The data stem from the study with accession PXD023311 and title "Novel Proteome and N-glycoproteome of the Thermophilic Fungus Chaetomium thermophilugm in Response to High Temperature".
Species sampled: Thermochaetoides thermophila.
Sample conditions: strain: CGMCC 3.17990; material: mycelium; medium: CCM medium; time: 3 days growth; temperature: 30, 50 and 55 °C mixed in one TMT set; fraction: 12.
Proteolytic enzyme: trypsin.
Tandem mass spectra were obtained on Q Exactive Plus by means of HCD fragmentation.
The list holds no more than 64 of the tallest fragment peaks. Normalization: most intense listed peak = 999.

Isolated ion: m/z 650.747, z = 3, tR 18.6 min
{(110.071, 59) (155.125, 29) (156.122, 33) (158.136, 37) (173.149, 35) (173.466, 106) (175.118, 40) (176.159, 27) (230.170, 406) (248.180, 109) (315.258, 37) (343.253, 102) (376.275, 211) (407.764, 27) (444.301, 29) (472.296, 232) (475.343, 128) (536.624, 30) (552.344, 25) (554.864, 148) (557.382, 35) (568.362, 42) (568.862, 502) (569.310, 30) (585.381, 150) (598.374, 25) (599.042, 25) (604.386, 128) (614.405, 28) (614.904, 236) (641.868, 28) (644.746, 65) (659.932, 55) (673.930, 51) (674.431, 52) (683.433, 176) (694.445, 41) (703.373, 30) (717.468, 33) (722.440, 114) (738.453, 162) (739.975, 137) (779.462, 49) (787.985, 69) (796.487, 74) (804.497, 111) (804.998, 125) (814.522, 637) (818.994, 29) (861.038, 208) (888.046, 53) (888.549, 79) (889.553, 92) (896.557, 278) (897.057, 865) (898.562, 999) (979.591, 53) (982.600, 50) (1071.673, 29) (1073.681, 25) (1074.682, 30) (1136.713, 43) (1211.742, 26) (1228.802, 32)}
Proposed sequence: [+229.1629]-LELHGK[+229.1629]PIEVK[+229.1629] (confidence 0.99)
Modified residues: a TMT 6/10/11-plex tag on the N-terminus, a TMT 6/10/11-plex tag on K6 and a TMT 6/10/11-plex tag on K11 | Molecular formula: C82[13C]12H159N18[15N]3O22 | Matched intensity: 53% | Protein match: RRM domain-containing protein (CTHT_0062490, G0SE55) | Residues: 371-381 | Order not fixed by the main ion series: none
Fragment ions:
{(110.071, 59)[H immonium] (155.125, 29)[n/a] (156.122, 33)[n/a] (158.136, 37)[n/a] (173.149, 35)[n/a] (173.466, 106)[n/a] (175.118, 40)[n/a] (176.159, 27)[n/a] (230.170, 406)[cleaved tag] (248.180, 109)[n/a] (315.258, 37)[a1] (343.253, 102)[b1] (376.275, 211)[y1] (407.764, 27)[y5 2+] (444.301, 29)[a2] (472.296, 232)[b2] (475.343, 128)[y2] (536.624, 30)[n/a] (552.344, 25)[internal-HGK[+229.1629]] (554.864, 148)[n/a] (557.382, 35)[a3] (568.362, 42)[n/a] (568.862, 502)[b6 2+] (569.310, 30)[n/a] (585.381, 150)[b3] (598.374, 25)[n/a] (599.042, 25)[n/a] (604.386, 128)[y3] (614.405, 28)[n/a] (614.904, 236)[y7 2+] (641.868, 28)[n/a] (644.746, 65)[precursor-H2O 3+] (659.932, 55)[n/a] (673.930, 51)[b8 2+] (674.431, 52)[y8-H2O 2+] (683.433, 176)[y8 2+] (694.445, 41)[a4] (703.373, 30)[n/a] (717.468, 33)[y4] (722.440, 114)[b4] (738.453, 162)[b9 2+] (739.975, 137)[y9 2+] (779.462, 49)[b5] (787.985, 69)[b10 2+] (796.487, 74)[n/a] (804.497, 111)[y10 2+] (804.998, 125)[y10 2+ M+1] (814.522, 637)[y5] (818.994, 29)[n/a] (861.038, 208)[n/a] (888.046, 53)[n/a] (888.549, 79)[n/a] (889.553, 92)[n/a] (896.557, 278)[n/a] (897.057, 865)[n/a] (898.562, 999)[n/a] (979.591, 53)[n/a] (982.600, 50)[n/a] (1071.673, 29)[n/a] (1073.681, 25)[n/a] (1074.682, 30)[n/a] (1136.713, 43)[b6] (1211.742, 26)[n/a] (1228.802, 32)[y7]}